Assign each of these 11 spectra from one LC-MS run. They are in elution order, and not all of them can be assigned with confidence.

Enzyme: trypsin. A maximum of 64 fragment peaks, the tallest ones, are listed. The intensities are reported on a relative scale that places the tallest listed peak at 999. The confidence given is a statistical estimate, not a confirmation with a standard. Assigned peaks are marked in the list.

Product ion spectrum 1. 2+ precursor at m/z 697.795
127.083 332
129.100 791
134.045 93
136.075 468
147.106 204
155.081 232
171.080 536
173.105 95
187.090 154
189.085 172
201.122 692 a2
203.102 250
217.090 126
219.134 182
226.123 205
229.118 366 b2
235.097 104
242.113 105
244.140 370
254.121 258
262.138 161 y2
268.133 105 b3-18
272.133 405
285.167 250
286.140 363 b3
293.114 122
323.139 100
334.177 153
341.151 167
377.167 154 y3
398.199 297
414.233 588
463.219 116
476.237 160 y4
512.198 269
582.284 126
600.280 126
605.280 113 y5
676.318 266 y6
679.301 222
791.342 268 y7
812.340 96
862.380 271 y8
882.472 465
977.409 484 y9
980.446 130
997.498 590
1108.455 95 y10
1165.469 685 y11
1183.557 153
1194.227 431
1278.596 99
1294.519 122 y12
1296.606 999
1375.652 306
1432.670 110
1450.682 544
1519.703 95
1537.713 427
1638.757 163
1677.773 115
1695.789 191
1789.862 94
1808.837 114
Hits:
1. VEGMDADAEVDDK selected as M+1 [high]
Modified residues: none | Elemental formula: C55H88N14O26S | Matched intensity: 25%

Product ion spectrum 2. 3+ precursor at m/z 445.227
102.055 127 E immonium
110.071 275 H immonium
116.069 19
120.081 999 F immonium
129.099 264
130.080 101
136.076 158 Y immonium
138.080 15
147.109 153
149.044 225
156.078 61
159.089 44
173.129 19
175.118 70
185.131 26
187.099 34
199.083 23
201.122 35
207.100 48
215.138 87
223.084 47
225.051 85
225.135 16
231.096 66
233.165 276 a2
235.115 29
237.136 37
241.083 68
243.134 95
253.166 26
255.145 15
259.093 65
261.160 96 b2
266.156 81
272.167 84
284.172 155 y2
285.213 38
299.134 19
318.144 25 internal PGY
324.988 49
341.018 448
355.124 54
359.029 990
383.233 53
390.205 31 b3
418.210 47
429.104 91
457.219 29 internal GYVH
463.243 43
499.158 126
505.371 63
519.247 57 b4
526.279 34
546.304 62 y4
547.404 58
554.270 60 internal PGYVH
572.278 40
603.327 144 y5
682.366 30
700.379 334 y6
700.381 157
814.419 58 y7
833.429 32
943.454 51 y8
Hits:
1. FLEENPGYVHK selected as M+1 [high]
Modified residues: none | Elemental formula: C62H89N15O18 | Matched intensity: 41%

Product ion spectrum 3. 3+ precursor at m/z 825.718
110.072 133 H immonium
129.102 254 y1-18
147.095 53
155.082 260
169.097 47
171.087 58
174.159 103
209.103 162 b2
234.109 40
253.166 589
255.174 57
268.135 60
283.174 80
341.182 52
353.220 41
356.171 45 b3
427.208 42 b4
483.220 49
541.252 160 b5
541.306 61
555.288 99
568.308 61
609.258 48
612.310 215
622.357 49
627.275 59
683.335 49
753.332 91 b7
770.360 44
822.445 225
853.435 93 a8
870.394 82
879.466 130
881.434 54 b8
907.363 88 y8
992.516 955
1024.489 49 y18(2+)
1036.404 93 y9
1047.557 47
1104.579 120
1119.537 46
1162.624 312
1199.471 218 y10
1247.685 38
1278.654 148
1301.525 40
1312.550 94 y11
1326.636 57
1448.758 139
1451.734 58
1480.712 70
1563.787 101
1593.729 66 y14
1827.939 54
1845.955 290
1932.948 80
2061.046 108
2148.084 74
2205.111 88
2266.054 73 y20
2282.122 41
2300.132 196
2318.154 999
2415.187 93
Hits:
1. HAFANPDKPALIYEADDESENK selected as M+1 [fairly high]
Modified residues: none | Elemental formula: C108H160N28O39 | Matched intensity: 20%

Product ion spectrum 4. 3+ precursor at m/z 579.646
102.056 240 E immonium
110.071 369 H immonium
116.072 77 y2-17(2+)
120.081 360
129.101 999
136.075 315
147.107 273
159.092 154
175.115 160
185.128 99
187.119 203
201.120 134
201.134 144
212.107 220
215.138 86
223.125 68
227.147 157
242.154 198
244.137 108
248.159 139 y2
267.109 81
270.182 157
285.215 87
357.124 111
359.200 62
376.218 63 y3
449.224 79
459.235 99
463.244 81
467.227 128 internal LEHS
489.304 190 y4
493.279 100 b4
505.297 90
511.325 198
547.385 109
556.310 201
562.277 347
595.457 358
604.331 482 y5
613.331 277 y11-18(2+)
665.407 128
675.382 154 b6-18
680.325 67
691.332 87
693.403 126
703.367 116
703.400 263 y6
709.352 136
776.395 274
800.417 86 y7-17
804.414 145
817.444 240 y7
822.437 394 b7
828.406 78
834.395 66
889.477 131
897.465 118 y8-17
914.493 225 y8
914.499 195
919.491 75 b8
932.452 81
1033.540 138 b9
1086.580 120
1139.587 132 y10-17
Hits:
1. LLEHSIEPNVDLQTK selected as M+1 [high]
Modified residues: none | Elemental formula: C76H126N20O26 | Matched intensity: 34%

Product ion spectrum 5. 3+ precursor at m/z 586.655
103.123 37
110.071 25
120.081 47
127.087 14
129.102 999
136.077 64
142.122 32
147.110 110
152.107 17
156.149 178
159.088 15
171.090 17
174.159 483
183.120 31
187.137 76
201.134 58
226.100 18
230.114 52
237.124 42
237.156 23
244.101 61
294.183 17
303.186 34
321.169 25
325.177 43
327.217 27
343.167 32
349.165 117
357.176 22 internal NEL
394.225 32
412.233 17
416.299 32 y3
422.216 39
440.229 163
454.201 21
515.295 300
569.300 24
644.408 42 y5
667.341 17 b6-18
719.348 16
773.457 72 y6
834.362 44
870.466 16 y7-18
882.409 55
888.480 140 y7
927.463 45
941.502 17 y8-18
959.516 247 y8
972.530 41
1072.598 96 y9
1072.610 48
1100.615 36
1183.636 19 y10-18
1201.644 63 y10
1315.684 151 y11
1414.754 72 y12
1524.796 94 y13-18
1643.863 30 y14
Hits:
1. LTQVNELADEEVLKR selected as M+1 [high]
Modified residues: none | Elemental formula: C75H129N21O27 | Matched intensity: 24%

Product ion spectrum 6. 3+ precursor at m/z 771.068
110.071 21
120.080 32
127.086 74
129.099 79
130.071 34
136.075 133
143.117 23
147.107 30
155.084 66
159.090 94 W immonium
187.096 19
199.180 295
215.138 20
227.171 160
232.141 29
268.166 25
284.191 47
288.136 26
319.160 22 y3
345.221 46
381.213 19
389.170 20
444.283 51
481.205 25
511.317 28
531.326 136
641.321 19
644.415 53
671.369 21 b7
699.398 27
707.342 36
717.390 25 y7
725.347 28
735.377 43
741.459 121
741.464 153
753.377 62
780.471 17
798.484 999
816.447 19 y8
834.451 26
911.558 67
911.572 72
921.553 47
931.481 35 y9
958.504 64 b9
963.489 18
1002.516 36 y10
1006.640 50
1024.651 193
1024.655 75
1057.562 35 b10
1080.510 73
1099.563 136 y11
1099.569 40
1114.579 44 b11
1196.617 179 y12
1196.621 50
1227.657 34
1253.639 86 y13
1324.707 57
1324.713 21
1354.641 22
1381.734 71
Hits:
1. KVADSGITWVGPPADVIDAVGDK selected as M+1 [fairly high]
Modified residues: none | Elemental formula: C103H164N26O34 | Matched intensity: 17%

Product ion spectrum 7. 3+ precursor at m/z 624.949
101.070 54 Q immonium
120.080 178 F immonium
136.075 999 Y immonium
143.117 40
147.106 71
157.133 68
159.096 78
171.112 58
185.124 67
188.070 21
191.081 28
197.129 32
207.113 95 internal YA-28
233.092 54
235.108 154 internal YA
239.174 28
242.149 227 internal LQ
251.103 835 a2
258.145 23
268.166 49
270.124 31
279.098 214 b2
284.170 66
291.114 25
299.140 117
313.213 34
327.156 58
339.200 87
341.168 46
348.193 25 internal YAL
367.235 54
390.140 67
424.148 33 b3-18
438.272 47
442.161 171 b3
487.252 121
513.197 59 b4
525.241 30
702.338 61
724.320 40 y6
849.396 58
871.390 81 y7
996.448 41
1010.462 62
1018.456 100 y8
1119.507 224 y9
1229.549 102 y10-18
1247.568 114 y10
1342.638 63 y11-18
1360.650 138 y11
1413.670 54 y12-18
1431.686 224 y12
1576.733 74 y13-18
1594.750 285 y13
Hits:
1. DYYALQTFFNTPNEK, carrying a sodium ion in place of a proton (+21.982 Da) at an undetermined site [fairly high]

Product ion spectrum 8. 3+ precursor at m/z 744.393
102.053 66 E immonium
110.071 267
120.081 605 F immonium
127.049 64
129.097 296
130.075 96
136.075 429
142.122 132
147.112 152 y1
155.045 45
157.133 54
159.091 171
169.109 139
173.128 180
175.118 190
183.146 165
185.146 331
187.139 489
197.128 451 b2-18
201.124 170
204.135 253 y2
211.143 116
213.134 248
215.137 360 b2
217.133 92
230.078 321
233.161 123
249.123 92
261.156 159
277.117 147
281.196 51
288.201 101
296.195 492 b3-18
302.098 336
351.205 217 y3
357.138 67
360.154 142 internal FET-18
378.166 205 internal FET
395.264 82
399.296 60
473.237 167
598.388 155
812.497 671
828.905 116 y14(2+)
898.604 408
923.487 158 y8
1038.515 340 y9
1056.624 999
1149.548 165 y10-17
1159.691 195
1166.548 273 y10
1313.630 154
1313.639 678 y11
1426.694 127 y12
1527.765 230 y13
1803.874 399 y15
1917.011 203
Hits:
1. ITVIFETIFQDETDKVFGK selected as M+1 [high]
Modified residues: none | Elemental formula: C104H160N22O32 | Matched intensity: 40%

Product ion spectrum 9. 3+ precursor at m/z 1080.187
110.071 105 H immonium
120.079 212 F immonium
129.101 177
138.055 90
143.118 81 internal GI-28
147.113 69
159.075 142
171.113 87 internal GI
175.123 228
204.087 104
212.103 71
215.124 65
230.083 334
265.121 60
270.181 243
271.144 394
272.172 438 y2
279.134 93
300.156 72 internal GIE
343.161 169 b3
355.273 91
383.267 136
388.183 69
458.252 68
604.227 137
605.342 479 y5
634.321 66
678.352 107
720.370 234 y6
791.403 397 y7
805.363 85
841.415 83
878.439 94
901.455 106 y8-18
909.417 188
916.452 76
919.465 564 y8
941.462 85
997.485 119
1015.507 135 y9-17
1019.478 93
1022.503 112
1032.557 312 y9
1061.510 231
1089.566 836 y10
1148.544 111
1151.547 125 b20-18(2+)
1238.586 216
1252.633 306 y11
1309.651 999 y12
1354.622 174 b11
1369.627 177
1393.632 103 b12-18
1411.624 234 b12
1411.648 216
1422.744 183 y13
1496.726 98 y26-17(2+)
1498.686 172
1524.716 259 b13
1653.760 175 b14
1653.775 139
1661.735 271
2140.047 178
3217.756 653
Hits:
1. N[Deamidated]NLYSTFHTFQGIEYLGYGIQADGYIPR [low]
2. NN[Deamidated]LYSTFHTFQGIEYLGYGIQADGYIPR [low]
Positional isomers that this scan does not fully resolve.

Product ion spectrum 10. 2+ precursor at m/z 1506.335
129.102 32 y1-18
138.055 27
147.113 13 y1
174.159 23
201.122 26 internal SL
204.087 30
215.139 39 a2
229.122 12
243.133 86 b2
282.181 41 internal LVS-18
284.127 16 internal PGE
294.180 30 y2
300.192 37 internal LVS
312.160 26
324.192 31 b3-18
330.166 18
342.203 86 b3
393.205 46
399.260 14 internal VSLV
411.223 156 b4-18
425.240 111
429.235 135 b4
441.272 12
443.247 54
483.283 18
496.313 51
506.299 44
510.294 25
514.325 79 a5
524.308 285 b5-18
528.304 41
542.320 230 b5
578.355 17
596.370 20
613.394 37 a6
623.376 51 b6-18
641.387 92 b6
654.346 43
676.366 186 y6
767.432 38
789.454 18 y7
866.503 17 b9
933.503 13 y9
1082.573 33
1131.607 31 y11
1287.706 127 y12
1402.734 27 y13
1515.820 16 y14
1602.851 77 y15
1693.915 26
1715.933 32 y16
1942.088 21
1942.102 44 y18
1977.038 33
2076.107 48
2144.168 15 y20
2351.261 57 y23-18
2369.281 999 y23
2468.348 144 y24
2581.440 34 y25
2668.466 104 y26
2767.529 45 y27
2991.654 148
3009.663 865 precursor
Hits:
1. ELVSLVPGASDLLISLDRPTGSLPGEVFK selected as M+2 [high]
Modified residues: none | Elemental formula: C136H225N33O43 | Matched intensity: 82%

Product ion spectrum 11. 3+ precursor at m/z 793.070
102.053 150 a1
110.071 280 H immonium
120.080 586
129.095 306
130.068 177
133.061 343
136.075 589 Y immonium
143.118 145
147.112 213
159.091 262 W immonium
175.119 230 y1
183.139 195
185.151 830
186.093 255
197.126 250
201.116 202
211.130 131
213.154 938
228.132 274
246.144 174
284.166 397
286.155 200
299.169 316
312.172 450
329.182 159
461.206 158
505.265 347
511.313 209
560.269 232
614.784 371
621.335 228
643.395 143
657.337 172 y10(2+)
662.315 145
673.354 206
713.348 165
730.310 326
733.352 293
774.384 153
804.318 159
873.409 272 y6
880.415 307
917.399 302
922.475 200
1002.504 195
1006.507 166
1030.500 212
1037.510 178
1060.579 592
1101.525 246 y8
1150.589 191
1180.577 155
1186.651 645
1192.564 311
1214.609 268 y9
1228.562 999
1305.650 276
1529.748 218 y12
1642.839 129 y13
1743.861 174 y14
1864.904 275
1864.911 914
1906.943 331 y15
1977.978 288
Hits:
1. EGGIIYTITDVLDLHEWM[Oxidation]VR selected as M+1 [medium]